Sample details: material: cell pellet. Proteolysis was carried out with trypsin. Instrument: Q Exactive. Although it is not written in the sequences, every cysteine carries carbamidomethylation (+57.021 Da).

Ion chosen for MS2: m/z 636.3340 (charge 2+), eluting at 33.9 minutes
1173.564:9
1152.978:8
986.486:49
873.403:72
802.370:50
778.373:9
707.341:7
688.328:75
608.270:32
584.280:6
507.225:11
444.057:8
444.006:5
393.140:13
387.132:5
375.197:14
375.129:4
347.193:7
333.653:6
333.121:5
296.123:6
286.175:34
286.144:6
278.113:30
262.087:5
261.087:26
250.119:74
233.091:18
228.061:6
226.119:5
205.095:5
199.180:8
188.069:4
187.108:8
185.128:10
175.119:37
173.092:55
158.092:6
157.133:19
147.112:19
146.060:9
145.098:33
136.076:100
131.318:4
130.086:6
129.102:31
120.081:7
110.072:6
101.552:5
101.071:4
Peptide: TAIIANPSEAER (99%)
PTMs: none | Formula: C53H90N16O20 | Precursor mass error: +1.3 ppm | Intensity explained: 46% | Backbone bonds with an ion: 7 of 11 | Stretches of unproven order: T1-A2, P7-E9, A10-E11
Peak identities: 688.328 = y6 | 873.403 = y8 | 173.092 = b2 | 802.370 = y7 | 986.486 = y9 | 175.119 = y1 | 286.175 = b3 | 145.098 = a2 | 157.133 = int AI-CO | 375.197 = y3 | 185.128 = int AI | 158.092 = y1-NH3
Another precursor seems to contribute: NYDVAVTCAEK (2+, m/z 635.29): 147.112 = y1 | 278.113 = b2 | 347.193 = y3 | 393.140 = b3 | 507.225 = y4 | 608.270 = y5 | 707.341 = y6 | 778.373 = y7